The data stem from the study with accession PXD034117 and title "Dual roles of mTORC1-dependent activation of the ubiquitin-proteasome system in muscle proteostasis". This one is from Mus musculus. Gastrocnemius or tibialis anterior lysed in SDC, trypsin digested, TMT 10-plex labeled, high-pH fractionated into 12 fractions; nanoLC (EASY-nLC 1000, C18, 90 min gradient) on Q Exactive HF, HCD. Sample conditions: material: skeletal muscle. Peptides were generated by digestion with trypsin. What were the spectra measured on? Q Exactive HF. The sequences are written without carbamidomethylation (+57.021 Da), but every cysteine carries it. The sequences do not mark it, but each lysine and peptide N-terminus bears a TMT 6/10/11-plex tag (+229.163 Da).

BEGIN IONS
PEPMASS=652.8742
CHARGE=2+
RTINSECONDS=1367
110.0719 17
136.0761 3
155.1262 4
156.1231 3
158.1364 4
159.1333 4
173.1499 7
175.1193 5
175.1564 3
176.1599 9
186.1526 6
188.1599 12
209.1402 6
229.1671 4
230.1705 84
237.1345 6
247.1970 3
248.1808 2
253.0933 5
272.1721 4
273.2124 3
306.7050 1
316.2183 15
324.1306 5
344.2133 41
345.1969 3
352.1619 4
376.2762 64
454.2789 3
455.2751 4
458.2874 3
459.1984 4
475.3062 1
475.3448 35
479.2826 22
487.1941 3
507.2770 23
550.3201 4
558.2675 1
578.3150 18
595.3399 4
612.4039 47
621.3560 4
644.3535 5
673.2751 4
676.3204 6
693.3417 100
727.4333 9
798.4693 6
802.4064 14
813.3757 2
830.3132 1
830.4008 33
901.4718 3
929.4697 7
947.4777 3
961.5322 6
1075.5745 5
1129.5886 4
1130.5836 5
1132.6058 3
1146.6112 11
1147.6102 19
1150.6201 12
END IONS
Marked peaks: 110.0719 [imm. H] | 136.0761 [imm. Y] | 209.1402 [int. HV-CO] | 230.1705 [tag ion] | 237.1345 [int. HV] | 253.0933 [int. DH] | 316.2183 [a1] | 324.1306 [int. ADH] | 344.2133 [b1] | 352.1619 [int. DHV] | 376.2762 [y1] | 475.3448 [y2] | 479.2826 [a2] | 487.1941 [int. YADH] | 507.2770 [b2] | 550.3201 [a3] | 578.3150 [b3] | 612.4039 [y3] | 644.3535 [p-NH3^2+] | 676.3204 [b4-NH3] | 693.3417 [b4] | 727.4333 [y4] | 798.4693 [y5] | 802.4064 [a5] | 813.3757 [b5-NH3] | 830.4008 [b5] | 901.4718 [a6] | 929.4697 [b6] | 961.5322 [y6]
Peptide candidates:
1. NYADHVK 99%
Modifications: only the fixed ones
Elemental formula: C53[13C]8H95N13[15N]2O16
Monoisotopic mass: 1303.7290 Da
Precursor mass error: +3.7 ppm
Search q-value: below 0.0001
Protein: Oxaloacetate tautomerase FAHD1, mitochondrial (Fahd1, Q8R0F8)
Location: 23-29
Taxon: Mus musculus